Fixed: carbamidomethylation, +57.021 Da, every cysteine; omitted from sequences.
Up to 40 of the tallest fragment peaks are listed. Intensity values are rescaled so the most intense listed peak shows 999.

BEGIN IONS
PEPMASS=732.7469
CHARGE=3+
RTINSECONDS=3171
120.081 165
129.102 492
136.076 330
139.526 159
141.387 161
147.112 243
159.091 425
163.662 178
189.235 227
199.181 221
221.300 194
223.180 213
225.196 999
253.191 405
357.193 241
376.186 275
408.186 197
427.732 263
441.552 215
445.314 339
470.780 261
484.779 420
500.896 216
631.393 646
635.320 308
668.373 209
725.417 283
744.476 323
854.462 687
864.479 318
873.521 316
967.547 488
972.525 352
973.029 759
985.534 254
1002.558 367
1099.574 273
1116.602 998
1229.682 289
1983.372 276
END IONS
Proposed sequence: [+26.0157]-LLTDKGAEILNEEIWGLKK 0.80
Measured neutral mass: 2195.219 Da
Labelled peaks: 147.112 y1; 445.314 y4; 631.393 y5; 744.476 y6; 873.521 y7; 1002.558 y8; 1116.602 y9; 1229.682 y10; 864.479 y15(2+); 972.525 y17(2+); 253.191 b2; 725.417 b7; 854.462 b8; 427.732 b8(2+); 967.547 b9; 129.102 y1-H2O; 985.534 y8-NH3; 1099.574 y9-NH3; 225.196 a2; 357.193 int. IWG; 159.091 W immonium; 973.029 y17(2+) 13C

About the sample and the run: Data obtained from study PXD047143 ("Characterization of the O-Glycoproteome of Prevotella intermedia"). Sampled organism(s): Prevotella intermedia ATCC 25611 = DSM 20706. Sample details: strain: ATCC 25611. The peptides come from proteins digested with trypsin. The data come from Orbitrap Fusion Lumos.